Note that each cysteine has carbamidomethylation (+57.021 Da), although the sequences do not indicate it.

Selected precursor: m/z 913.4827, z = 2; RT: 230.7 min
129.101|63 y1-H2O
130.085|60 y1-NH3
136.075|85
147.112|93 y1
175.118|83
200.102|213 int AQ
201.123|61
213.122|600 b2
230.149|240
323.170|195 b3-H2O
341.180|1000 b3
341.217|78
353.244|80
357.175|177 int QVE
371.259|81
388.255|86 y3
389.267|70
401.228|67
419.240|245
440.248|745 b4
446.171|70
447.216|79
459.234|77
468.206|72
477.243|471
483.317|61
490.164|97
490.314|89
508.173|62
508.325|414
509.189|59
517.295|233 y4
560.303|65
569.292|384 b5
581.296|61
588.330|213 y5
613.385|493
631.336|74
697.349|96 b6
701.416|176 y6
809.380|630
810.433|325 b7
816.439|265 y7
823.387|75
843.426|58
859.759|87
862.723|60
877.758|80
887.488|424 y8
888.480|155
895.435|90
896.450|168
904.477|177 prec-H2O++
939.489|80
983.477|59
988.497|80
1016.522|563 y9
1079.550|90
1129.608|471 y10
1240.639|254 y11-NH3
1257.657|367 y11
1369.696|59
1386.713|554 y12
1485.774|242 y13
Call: [Formyl]-LAQVEQLEADLAEQLK
Assignment confidence: 80%
Could also be: anything else (20%)
Observed mass: 1824.951 Da

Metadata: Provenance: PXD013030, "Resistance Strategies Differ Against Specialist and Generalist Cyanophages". Conditions of this sample: organism: Synechococcus; treatment: cyanophage infection. Cleaved with trypsin. Fragment spectra were generated by HCD and measured on Q Exactive.